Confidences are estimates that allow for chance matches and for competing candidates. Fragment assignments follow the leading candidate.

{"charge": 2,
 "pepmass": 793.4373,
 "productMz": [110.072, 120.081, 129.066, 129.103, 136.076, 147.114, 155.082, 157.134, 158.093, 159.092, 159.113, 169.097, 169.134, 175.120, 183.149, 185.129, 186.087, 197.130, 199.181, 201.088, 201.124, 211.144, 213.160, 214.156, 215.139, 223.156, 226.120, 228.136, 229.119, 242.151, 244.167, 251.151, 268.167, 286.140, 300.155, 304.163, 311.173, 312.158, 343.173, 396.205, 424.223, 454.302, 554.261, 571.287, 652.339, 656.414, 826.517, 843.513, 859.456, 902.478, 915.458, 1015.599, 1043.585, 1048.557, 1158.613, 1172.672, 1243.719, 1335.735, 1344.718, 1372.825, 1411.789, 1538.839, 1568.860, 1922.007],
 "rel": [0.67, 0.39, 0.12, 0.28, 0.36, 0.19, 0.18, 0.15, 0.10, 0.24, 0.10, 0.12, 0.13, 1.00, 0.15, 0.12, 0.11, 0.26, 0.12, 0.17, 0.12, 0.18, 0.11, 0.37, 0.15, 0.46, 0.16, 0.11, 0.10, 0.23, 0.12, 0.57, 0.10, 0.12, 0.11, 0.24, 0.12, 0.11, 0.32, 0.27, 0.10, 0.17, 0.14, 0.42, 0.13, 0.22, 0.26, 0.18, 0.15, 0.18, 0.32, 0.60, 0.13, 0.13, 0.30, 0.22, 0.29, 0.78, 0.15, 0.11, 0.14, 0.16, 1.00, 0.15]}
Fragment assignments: 175.12 -> y(1)+ +R, 304.16 -> y(2)+ +E, 1015.60 -> y(9)+, 1243.72 -> y(11)+ +LD, 343.17 -> b(3)+ +RAD, 571.29 -> b(5)+ +LD, 902.48 -> b(8)+ +ALF, 158.09 -> y(1)-NH3+, 554.26 -> b(5)-NH3+, 268.17 -> internal-PGL, 300.16 -> internal-ADL, 120.08 -> imm. F
Assignment: RADLDALFPGLLER (prob. 90%)
PTMs: none
Mass error: -1.5 ppm
Bond coverage: 5 of 13
Protein match: Helix-turn-helix domain protein (SRIMR7_03950, A0ABY3YYE9)
Measured neutral mass: 1584.860 Da
Residues the ladder does not order: R1-D3, L4-D5, A6-F8, P9-L12

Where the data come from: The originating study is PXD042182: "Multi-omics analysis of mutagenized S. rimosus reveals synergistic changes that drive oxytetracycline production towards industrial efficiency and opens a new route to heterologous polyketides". The sample originates from Streptomyces rimosus subsp. rimosus. Sample conditions: material: cells. Digestion enzyme: trypsin. Mass spectrometer used: Q Exactive HF. Fragment peaks have been charge-reduced to 1+ wherever their charge could be determined.